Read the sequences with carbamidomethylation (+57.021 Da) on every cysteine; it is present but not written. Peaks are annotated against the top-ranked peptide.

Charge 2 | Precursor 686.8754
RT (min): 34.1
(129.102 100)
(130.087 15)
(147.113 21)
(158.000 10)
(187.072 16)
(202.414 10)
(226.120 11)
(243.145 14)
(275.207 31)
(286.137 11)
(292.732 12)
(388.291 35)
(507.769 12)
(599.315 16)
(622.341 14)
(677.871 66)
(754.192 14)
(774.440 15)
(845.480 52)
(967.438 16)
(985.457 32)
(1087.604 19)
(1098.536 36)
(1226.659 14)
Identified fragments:
- 129.102: y1-18
- 677.871: precursor-18^2
- 845.480: y8
- 1098.536: b11
- 388.291: y3
- 985.457: b10
- 275.207: y2
- 147.113: y1
- 1087.604: y10
- 599.315: b6
- 967.438: b10-18
- 187.072: b2
- 774.440: y7
- 130.087: y1-17
- 1226.659: b12
- 243.145: int. NK
- 286.137: b3
Best candidate: EGVNKAEAADIKK, probability 99%
Monoisotopic mass: 1371.7358 Da
Error: +0.3 ppm
Intensity explained: 86%
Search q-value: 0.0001
Order not shown by the fragments: E1-G2, N4-K5, E7-D10

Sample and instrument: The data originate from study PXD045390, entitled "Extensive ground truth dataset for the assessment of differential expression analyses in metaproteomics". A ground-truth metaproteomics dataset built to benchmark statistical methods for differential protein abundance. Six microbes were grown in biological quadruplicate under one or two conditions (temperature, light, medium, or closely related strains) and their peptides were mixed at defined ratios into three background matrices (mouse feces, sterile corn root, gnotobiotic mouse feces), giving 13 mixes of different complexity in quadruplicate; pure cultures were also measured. Cleavage enzyme: trypsin. Instrument and fragmentation method: Orbitrap Exploris 480, HCD.